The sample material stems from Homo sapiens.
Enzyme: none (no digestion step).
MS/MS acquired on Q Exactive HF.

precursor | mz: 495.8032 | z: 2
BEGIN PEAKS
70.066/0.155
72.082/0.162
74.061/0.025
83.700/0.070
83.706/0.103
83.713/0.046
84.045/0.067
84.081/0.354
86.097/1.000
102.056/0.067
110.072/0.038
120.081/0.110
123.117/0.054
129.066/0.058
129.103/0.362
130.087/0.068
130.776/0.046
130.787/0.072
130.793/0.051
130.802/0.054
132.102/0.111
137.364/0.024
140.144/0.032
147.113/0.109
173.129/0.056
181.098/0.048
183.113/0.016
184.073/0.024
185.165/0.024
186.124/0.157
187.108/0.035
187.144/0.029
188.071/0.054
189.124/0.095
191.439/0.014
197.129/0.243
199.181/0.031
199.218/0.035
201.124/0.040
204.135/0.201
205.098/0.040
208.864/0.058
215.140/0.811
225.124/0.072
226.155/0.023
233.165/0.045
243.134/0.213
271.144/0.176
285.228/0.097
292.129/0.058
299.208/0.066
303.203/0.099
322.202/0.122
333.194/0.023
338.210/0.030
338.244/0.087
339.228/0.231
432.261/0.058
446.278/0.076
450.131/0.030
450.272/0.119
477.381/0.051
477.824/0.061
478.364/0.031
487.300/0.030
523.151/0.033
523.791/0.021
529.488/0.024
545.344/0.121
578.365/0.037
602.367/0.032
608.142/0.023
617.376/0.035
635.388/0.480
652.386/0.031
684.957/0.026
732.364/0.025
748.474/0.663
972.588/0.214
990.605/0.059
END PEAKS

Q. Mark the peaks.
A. y1 +K = 147.113, y2 +G = 204.135, y3 +V = 303.203, y4 +F = 450.272, y5 +K = 578.365, y6 +G = 635.388, y7 +L = 748.474, b2 +EI = 243.134, y1-H2O = 129.103, y1-NH3 = 130.087, y2-H2O = 186.124, y2-NH3 = 187.108, y4-H2O = 432.261, b2-H2O = 225.124, b3-H2O = 338.210, a1 = 102.056, a2 = 215.140, precursor = 990.605, int(LGK) = 299.208, int(GKF) = 333.194, int(LGKF) = 446.278, Imm-V = 72.082, Imm-E-H2O = 84.045, Imm-K-NH3 = 84.081, Imm-L/I = 86.097, Imm-F = 120.081

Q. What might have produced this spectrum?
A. EILGKFVGK (prob. 99%)